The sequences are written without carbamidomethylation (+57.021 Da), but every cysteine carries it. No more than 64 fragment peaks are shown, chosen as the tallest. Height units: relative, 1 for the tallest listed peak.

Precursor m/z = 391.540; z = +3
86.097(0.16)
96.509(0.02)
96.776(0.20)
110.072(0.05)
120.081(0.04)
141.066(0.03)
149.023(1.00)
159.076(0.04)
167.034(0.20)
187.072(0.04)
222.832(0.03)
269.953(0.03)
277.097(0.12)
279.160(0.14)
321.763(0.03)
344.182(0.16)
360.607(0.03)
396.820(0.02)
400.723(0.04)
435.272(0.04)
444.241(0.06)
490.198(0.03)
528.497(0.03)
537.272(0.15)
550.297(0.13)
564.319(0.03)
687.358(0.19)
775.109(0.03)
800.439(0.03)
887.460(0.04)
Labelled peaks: 687.358 -> y5, 86.097 -> imm L/I, 344.182 -> y5 2+, 537.272 -> y9 2+, 550.297 -> y4, 444.241 -> y7 2+, 110.072 -> imm H, 435.272 -> y3, 400.723 -> y6 2+, 120.081 -> imm F, 800.439 -> y6
Call: VGESIHDIFR
Posterior probability: 0.99
Monoisotopic mass: 1171.5986 Da | Matched intensity: 34% | Cleavages seen: 6 of 9 | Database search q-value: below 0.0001 | Neutral mass: 1171.598 Da

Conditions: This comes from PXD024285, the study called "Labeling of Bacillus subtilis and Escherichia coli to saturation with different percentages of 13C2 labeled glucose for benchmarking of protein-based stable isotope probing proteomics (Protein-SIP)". Organisms in this study: Escherichia coli and Bacillus subtilis subsp. subtilis 6051-HGW. Sample conditions: strain: ATCC 6051; material: cells; medium: Bacillus minimal medium with glucose; treatment: glucose-2-13C labeling; dose: 0% 13C2 glucose (natural abundance). For digestion, trypsin was used. Spectra were acquired by HCD fragmentation; the instrument was Q Exactive Plus.